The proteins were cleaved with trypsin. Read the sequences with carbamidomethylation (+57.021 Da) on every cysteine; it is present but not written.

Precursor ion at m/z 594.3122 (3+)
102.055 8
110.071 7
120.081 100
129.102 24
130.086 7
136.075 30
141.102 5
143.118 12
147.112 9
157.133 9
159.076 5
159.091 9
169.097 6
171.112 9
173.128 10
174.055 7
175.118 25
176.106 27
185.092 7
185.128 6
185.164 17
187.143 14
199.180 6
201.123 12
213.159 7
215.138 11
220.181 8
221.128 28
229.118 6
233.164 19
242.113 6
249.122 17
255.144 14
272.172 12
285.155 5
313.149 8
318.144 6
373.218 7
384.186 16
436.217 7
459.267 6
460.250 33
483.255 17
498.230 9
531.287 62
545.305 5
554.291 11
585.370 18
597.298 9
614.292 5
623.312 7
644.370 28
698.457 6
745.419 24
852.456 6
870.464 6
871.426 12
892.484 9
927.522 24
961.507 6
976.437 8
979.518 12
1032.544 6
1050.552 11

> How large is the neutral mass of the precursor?
1779.915 Da, obtained as 3 × (m/z − 1.00728).

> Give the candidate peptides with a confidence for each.
FTPSGAAVASFTIASTPR
Chance of being right: 99%

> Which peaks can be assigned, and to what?
imm F at 120.081; internal AV-CO at 143.118; internal IA-CO at 157.133; internal AS at 159.076; internal AV at 171.112; y1 at 175.118; internal PS at 185.092; internal IA at 185.128; internal TI-CO at 187.143; internal TI at 215.138; a2 at 221.128; internal PSG at 242.113; b2 at 249.122; y2-NH3 at 255.144; y2 at 272.172; internal PSGA at 313.149; y3 at 373.218; internal PSGAA at 384.186; y4 at 460.250; internal PSGAAV at 483.255; y5 at 531.287; b7-H2O at 614.292; y6 at 644.370; y7 at 745.419; b10-H2O at 871.426; y8 at 892.484; y9-H2O at 961.507; y9 at 979.518; y10-H2O at 1032.544; y10 at 1050.552

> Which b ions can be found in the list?
b2.

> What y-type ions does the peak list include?
y1, y2, y3, y4, y5, y6, y7, y8, y9 and y10.

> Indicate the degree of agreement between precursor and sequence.
Computed m/z 594.3125, giving -0.4 ppm error.